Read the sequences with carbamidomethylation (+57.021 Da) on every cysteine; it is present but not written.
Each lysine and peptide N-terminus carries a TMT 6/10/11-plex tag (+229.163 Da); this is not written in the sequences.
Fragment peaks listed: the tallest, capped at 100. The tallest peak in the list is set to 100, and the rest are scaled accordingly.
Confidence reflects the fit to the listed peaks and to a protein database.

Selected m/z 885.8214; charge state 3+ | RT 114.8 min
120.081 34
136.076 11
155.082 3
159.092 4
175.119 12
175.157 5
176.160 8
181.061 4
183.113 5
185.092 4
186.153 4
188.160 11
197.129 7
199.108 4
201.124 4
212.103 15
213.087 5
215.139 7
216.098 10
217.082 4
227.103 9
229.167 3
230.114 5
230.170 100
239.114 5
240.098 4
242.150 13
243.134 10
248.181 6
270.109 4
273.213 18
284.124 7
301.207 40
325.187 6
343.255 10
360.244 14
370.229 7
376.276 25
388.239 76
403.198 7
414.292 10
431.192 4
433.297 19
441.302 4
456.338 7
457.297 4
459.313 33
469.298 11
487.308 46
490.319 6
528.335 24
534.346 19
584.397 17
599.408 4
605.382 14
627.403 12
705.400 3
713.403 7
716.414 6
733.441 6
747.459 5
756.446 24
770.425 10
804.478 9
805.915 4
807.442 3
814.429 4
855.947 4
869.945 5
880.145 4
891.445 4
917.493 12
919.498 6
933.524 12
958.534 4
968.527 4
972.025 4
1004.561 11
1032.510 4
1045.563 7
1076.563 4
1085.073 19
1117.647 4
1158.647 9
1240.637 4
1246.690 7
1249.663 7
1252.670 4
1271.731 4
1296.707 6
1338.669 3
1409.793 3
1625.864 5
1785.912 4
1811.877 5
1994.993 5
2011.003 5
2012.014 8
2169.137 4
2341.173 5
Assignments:
175.119	y1
958.534	y9
1045.563	y10
1158.647	y11
1271.731	y12
343.255	b1
456.338	b2
584.397	b3
747.459	b4
933.524	b6
1004.561	b7
1117.647	b8
1246.690	b9
919.498	b15-17^2
136.076	Y immonium
230.170	cleaved tag
Likeliest peptide: LLQYADALEHLLSTGQGVVLER as its M+1 isotope
Certainty: 30%
Other possibilities: anything else, probability 70%

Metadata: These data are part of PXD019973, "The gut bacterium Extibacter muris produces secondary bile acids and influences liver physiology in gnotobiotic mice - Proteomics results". This one is from Mus musculus. Experimental condition: material: liver. Protease for the digest: trypsin. Instrument = Q Exactive HF.